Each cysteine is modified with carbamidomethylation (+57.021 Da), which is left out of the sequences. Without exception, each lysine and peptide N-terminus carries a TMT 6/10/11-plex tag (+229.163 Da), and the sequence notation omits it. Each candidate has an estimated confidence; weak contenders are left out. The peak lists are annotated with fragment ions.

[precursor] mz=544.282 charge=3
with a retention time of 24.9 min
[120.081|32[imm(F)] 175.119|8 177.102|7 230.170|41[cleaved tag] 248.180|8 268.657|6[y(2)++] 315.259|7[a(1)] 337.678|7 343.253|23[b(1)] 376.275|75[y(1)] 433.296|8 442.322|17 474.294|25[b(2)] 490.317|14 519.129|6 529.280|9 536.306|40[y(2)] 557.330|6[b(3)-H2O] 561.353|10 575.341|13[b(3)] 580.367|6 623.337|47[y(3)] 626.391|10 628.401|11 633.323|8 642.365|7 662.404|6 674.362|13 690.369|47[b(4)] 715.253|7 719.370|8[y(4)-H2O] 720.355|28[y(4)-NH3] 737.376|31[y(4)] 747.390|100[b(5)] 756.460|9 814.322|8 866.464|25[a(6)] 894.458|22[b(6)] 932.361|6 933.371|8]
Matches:
1. LMTDGFNSCK - confident
Calculated monoisotopic mass: 1629.8260 Da
Bonds covered: 9 of 9
Taxon: Arabidopsis thaliana
Precursor neutral mass: 1629.824 Da
Looks chimeric with: LVWQTNTANK (3+, m/z 544.99): b(2) 442.322, y(2) 490.317, y(3) 561.353, b(3) 628.401, y(4) 662.404, b(4) 756.460

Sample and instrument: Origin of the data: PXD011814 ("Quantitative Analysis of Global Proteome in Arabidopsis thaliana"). Sample species: Arabidopsis thaliana. The sample: material: seedling. Digestion of the proteins employed trypsin. Fragmentation: HCD; instrument: Q Exactive.